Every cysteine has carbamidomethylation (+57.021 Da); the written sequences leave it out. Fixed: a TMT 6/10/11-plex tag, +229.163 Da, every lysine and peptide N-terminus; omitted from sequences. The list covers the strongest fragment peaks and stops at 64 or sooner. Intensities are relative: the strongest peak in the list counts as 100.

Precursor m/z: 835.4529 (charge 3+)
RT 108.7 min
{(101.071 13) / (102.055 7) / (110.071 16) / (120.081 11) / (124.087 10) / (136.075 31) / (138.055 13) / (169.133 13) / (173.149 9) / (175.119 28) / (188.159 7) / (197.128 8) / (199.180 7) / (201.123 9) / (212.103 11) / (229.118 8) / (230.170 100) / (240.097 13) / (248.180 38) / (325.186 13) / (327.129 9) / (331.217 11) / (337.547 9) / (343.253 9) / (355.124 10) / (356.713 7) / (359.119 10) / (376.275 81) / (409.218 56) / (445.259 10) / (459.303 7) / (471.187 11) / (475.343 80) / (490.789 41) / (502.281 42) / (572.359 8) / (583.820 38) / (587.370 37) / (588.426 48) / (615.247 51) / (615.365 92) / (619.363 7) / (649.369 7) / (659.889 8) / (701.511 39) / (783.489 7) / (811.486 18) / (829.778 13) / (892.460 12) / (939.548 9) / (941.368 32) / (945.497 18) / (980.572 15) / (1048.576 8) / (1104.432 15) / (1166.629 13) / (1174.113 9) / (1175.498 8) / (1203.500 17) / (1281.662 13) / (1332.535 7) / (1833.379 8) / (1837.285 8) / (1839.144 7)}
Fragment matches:
ion	m/z
y(1) +R	175.119
y(3) +FS	409.218
y(6) +VKD	980.572
y(6)++	490.789
y(8) +AD	1166.629
y(8)++	583.820
y(9) +D	1281.662
y(15)++	945.497
b(1) +T	331.217
b(2) +N	445.259
b(3) +G	502.281
b(4) +L	615.365
b(6) +PV	811.486
b(7) +Q	939.548
b(16)++	1048.576
a(4)	587.370
a(6)	783.489
precursor-NH3+++	829.778
PVQ internal	325.186
DVK internal	572.359
imm. Q	101.071
imm. F	120.081
intact tag	230.170
Interpretation: TNGLPVQNGIDADVKDFSR 99%
Mods: only the fixed ones | Calculated monoisotopic mass: 2503.3436 Da | Backbone bonds with an ion: 11 of 18 | Species: Mus musculus | Precursor neutral mass: 2503.337 Da

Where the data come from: Organism(s): Mus musculus. Recorded for this sample: material: primary lung fibroblasts; tmt channels: control, hypoosmotic, hyperosmotic, low temperature, high temperature (duplicates) mixed in one run. Enzymatic digestion was performed using trypsin. Measured on Q Exactive (HCD).